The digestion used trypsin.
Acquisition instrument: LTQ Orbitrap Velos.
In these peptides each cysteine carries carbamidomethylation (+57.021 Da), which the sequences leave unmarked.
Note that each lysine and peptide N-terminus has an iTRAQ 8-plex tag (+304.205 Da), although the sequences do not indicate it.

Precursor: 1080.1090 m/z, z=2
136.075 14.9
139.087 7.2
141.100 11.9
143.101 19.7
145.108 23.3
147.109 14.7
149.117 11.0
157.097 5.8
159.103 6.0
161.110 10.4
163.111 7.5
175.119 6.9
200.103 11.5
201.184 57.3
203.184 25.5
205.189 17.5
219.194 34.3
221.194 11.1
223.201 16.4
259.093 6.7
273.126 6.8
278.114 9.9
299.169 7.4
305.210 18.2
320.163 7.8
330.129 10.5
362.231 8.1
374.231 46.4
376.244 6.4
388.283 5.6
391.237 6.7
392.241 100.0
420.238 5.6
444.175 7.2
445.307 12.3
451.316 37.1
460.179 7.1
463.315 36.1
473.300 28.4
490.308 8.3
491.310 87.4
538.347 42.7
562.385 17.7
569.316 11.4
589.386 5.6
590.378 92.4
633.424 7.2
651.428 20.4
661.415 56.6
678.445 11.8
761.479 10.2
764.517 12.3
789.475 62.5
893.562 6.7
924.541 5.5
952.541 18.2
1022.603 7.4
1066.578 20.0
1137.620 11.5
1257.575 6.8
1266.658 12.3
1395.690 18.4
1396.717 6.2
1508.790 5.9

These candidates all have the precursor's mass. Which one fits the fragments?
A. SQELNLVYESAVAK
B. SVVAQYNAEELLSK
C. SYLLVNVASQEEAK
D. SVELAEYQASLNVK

Choice B (SVVAQYNAEELLSK).

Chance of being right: 0.99
What each peak is: 136.075: imm. Y, 200.103: int(AQ), 259.093: int(EE), 278.114: int(YN), 299.169: int(VAQ), 305.210: intact tag, 330.129: int(AEE), 392.241: b1, 451.316: y1, 463.315: a2, 473.300: b2-H2O, 491.310: b2, 538.347: y2, 562.385: a3, 590.378: b3, 633.424: y3-H2O, 651.428: y3, 661.415: b4, 761.479: a5, 764.517: y4, 789.475: b5, 893.562: y5, 924.541: a6, 952.541: b6, 1022.603: y6, 1066.578: b7, 1137.620: b8, 1266.658: b9, 1395.690: b10, 1508.790: b11